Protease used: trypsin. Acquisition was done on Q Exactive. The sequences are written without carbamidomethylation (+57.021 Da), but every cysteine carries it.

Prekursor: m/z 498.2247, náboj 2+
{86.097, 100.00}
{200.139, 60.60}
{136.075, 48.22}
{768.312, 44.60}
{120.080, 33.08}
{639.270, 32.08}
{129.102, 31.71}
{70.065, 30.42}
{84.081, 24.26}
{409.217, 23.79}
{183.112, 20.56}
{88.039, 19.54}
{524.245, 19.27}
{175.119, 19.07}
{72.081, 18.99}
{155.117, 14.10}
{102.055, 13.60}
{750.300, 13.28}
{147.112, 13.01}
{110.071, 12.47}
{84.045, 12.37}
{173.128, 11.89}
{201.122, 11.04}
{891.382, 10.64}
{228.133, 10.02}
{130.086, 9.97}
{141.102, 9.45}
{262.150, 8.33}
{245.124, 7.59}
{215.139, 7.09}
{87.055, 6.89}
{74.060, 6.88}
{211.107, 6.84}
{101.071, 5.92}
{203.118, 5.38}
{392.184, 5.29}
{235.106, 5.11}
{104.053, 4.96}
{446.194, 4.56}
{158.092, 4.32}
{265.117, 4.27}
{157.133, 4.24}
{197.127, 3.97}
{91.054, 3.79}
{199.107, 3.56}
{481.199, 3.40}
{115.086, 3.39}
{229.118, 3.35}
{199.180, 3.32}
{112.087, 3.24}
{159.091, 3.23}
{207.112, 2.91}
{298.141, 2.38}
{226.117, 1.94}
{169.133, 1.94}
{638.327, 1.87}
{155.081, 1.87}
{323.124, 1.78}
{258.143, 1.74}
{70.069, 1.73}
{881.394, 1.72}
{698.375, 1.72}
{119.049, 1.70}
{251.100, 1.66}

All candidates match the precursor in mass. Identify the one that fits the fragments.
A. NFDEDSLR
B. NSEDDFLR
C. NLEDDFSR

C - NLEDDFSR. Matched b and y fragment ions: 2 for A, 2 for B and 8 for C.

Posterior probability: 99%
Annotation: {"immonium E-H2O": 84.045, "immonium L/I": 86.097, "a1": 87.055, "immonium D": 88.039, "immonium E": 102.055, "immonium R-NH3": 112.087, "immonium F": 120.080, "y1-NH3": 158.092, "y1": 175.119, "a2": 200.139, "internal FS-CO": 207.112, "b2-NH3": 211.107, "b2": 228.133, "internal FS": 235.106, "y2-NH3": 245.124, "y2": 262.150, "y3": 409.217, "y4": 524.245, "y5": 639.270, "y6-H2O": 750.300, "y6": 768.312, "y7": 881.394}